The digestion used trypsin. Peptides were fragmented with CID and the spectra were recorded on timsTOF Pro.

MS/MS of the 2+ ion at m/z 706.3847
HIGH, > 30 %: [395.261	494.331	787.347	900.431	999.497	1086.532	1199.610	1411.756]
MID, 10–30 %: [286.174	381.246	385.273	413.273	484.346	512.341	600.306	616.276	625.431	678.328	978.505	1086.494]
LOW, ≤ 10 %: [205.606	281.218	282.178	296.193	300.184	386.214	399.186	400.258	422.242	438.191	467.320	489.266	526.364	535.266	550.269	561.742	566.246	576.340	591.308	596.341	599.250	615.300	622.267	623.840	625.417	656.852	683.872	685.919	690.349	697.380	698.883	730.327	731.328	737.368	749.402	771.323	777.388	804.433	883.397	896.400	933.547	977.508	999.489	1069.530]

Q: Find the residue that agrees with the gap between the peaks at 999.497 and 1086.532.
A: The residue mass of serine (S) is 87.032, which matches the gap of 87.035.

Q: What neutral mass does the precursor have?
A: The calculation (m/z − 1.00728) × 2 returns 1410.755 Da.

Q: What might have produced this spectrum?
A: VLLSVLGNHQGAGF (99%)

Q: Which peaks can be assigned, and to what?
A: y6 = 616.276 | y7 +N = 730.327 | y8 +G = 787.347 | y9 +L = 900.431 | y10 +V = 999.497 | y11 +S = 1086.532 | y12 +L = 1199.610 | y12(2+) = 600.306 | y13(2+) +L = 656.852 | b4 = 413.273 | b5 +V = 512.341 | b6 +L = 625.431 | b9 +GNH = 933.547 | b13(2+) = 623.840 | y6-NH3 = 599.250 | y9-NH3 = 883.397 | y12-H2O(2+) = 591.308 | b4-H2O = 395.261 | b5-H2O = 494.331 | a5 = 484.346 | parent-H2O(2+) = 697.380 | parent = 1411.756

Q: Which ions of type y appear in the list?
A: y6, y7, y8, y9, y10, y11, y12 and y13.

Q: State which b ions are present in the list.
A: b4, b5, b6, b9 and b13.

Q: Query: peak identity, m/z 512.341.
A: m/z 512.341 is b5: the first 5 residues (VLLSV), charge 1+.